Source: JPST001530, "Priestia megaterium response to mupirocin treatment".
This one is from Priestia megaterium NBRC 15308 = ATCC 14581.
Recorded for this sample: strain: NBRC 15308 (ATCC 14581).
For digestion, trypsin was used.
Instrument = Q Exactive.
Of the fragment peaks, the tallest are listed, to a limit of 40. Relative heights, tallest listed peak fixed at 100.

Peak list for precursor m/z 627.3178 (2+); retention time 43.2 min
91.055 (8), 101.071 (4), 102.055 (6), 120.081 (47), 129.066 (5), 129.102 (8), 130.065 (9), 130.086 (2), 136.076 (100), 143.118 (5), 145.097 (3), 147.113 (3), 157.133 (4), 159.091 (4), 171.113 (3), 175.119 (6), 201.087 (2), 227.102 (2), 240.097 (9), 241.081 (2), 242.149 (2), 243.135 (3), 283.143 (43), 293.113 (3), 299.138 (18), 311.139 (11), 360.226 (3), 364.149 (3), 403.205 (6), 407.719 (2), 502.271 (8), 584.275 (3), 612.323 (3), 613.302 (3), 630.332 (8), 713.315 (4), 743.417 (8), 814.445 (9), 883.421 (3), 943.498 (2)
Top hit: FYEALQVNNR
Match confidence: 0.99
Molecular formula: C56H84N16O17
Calculated monoisotopic mass: 1252.6200 Da
Precursor error: +0.8 ppm
Intensity explained: 72%
Cleavages seen: 7 of 9
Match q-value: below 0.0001
Source protein: PDZ domain family protein (BG04_2079, A0A0B6AWP8)
Protein's organism: Priestia megaterium
Observed mass: 1252.621 Da
Order not fixed by the main ion series: F1-Y2
Peak assignments: y_1 (175.119), y_3 (403.205), y_4 (502.271), y_5 (630.332), y_6 (743.417), y_7 (814.445), y_8 (943.498), b_2 (311.139), y_5-NH3 (613.302), a_2 (283.143), EA internal (201.087), LQ internal (242.149), YE internal (293.113), YEA internal (364.149), Q immonium (101.071), E immonium (102.055), F immonium (120.081), Y immonium (136.076)